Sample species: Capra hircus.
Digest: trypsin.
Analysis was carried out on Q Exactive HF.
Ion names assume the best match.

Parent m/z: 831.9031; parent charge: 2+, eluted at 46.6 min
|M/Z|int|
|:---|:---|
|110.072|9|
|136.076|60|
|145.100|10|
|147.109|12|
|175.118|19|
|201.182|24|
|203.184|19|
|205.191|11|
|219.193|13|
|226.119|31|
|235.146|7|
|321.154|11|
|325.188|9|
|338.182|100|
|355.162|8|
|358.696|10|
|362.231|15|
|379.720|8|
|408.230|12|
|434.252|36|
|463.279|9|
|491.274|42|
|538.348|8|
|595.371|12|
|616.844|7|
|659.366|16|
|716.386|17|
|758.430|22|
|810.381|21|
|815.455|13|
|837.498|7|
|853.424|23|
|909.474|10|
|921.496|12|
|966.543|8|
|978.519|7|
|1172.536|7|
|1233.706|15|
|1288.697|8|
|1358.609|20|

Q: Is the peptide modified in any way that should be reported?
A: Yes, it is modified: an iTRAQ 8-plex tag on the N-terminus.

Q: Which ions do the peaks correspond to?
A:
m/z 175.118: y1
m/z 338.182: y2
m/z 853.424: y7
m/z 1172.536: y10
m/z 362.231: b1
m/z 491.274: b2
m/z 810.381: b5
m/z 909.474: b6
m/z 321.154: y2-NH3
m/z 463.279: a2
m/z 136.076: Y immonium

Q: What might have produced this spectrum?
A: [+304.2054]-GEFGDVMLGDYR [0.99]

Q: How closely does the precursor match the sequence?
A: theoretical_mz=831.9086; error=-6.6 ppm.

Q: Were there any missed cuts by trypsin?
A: Missed cleavages: none.

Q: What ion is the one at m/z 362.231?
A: That's b1 at m/z 362.231, in other words the first residue (G), charge 1+.